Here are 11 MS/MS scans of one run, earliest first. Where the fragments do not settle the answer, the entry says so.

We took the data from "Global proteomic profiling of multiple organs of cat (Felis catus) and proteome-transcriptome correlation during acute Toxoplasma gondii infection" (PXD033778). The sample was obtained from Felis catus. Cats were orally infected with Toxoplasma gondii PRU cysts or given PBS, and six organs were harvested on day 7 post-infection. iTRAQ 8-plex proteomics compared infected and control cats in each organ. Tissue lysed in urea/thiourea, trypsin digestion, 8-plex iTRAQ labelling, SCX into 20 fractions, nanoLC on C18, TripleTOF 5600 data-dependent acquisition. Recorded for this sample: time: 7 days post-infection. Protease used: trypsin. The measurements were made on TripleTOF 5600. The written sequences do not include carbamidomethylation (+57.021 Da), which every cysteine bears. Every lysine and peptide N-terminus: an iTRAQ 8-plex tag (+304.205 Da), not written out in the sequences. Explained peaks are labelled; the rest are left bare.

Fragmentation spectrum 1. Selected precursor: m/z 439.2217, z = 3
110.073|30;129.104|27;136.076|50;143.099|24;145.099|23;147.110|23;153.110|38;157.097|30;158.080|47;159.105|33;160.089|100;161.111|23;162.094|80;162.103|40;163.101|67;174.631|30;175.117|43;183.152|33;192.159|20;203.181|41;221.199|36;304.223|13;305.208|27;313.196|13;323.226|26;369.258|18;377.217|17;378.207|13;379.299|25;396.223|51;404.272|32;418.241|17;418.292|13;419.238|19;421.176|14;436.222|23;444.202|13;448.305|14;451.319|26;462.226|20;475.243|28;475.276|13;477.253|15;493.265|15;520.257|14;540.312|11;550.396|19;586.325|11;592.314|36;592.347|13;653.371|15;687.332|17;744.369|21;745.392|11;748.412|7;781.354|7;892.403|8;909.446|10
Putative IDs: no reliable match

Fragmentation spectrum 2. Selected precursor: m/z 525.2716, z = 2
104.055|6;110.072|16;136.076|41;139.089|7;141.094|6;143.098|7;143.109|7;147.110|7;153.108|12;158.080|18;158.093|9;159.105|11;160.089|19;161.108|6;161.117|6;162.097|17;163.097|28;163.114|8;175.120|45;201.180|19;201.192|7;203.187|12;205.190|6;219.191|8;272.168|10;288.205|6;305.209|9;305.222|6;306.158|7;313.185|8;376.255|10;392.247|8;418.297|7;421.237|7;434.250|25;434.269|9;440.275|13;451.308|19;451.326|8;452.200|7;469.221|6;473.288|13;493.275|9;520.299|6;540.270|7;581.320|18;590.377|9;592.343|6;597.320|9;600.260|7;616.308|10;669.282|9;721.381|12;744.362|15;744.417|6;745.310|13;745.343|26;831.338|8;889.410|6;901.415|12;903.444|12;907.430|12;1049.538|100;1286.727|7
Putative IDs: not identified

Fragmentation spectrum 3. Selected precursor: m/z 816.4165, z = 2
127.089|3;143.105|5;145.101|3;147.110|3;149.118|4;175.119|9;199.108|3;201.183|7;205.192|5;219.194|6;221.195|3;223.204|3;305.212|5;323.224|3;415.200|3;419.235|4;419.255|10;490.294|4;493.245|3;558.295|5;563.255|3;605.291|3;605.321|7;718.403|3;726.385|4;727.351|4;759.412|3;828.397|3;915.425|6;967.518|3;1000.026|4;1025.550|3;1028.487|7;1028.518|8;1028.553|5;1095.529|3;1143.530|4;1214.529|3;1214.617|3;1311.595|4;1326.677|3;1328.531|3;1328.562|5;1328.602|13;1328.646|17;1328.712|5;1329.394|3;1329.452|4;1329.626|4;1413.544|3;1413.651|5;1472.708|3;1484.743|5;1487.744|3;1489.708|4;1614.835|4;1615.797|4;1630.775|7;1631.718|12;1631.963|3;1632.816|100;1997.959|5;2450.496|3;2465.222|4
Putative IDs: not identified

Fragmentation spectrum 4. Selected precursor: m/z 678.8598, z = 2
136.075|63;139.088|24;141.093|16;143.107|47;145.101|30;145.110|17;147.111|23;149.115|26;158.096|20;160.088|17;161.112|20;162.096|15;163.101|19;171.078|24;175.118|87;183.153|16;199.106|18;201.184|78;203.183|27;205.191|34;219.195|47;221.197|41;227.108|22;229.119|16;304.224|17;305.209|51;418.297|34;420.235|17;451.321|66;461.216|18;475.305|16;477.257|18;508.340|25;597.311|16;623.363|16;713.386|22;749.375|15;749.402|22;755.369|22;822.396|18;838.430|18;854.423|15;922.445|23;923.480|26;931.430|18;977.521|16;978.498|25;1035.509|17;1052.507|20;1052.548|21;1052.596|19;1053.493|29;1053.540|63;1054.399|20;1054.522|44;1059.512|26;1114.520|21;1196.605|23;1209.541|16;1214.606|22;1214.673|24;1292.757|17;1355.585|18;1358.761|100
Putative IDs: no peptide assigned

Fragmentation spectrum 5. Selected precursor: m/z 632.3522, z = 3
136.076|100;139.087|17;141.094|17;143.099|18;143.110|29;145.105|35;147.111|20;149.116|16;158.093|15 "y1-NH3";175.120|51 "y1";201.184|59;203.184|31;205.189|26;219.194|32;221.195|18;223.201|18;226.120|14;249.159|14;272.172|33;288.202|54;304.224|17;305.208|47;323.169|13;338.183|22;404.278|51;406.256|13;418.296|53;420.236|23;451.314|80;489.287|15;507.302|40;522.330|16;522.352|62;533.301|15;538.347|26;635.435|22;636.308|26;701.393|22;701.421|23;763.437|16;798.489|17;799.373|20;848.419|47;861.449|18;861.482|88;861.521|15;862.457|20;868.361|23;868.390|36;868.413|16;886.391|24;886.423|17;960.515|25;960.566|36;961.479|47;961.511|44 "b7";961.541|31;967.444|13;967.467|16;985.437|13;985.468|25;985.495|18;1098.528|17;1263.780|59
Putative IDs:
- GTAQLDAHQPLARGR (50%)

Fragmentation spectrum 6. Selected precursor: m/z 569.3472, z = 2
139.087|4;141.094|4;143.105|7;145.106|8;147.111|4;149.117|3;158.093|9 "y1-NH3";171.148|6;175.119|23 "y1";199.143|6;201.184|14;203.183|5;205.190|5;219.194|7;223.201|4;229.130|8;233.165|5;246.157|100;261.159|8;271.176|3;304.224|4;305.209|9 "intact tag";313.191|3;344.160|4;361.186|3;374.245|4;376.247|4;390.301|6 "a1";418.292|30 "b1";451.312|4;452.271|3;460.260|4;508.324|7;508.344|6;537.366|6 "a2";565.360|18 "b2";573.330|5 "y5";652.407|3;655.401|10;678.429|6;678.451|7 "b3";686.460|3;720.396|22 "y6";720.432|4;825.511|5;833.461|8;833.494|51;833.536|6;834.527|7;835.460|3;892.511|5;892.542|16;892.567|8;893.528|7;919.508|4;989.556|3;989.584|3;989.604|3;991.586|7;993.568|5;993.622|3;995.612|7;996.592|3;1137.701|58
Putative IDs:
- IFIPTSR (40%)
- FLLVGER (15%)
The evidence is split between these peptides.

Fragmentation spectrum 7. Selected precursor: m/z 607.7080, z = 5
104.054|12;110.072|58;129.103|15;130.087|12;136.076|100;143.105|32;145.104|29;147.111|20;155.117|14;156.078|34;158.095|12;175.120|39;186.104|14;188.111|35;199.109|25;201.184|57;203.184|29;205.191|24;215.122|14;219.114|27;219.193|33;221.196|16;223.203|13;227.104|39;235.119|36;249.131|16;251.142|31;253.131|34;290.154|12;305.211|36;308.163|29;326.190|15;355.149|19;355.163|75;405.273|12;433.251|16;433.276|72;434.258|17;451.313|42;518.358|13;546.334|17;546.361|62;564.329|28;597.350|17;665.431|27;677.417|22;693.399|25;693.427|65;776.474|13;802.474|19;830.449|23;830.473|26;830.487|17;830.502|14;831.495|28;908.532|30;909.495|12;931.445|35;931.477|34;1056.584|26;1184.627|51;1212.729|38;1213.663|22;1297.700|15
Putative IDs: none found

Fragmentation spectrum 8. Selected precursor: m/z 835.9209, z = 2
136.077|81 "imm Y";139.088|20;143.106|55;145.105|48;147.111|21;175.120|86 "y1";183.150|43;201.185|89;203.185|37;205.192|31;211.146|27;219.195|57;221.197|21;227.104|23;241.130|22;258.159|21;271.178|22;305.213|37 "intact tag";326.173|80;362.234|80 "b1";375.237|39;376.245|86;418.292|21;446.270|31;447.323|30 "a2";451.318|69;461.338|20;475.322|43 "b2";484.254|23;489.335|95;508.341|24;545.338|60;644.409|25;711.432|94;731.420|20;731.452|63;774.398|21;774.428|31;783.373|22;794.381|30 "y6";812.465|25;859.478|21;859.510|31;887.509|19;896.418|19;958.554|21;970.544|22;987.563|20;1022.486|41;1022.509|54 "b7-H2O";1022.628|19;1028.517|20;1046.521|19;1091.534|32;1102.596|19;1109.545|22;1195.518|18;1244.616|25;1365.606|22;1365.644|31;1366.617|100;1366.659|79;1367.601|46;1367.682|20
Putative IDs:
- GISEGEYAEQQR (25%)

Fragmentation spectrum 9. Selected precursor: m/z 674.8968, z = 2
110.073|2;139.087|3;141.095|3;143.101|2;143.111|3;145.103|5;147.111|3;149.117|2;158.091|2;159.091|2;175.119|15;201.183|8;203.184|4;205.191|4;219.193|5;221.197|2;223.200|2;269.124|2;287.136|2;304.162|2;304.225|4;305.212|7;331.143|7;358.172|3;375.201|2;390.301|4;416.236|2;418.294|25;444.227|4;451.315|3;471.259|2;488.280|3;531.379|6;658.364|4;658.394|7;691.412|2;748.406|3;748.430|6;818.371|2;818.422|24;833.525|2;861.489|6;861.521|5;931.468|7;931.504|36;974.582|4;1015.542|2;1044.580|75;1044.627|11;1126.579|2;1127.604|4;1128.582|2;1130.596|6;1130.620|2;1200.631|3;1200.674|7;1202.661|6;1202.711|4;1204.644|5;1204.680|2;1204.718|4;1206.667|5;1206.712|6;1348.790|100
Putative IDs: no confident match

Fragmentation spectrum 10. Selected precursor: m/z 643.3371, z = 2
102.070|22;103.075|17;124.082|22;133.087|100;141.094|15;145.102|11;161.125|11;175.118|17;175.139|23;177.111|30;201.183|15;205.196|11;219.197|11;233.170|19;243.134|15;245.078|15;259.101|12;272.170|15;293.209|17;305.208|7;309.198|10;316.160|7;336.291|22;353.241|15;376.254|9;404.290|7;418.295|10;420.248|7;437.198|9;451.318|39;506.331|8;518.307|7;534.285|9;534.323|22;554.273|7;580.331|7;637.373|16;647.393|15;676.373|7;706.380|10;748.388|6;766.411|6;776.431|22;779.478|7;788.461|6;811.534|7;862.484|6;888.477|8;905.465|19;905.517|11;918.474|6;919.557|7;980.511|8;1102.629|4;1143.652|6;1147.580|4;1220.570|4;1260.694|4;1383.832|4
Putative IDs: none found

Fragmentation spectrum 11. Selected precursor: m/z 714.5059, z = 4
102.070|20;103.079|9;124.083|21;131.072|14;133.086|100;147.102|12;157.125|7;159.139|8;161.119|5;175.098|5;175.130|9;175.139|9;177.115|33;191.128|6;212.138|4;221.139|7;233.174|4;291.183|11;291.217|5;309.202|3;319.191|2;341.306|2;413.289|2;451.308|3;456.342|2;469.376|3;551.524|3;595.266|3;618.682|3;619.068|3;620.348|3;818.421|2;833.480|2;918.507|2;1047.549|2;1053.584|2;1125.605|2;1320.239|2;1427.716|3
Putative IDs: unidentified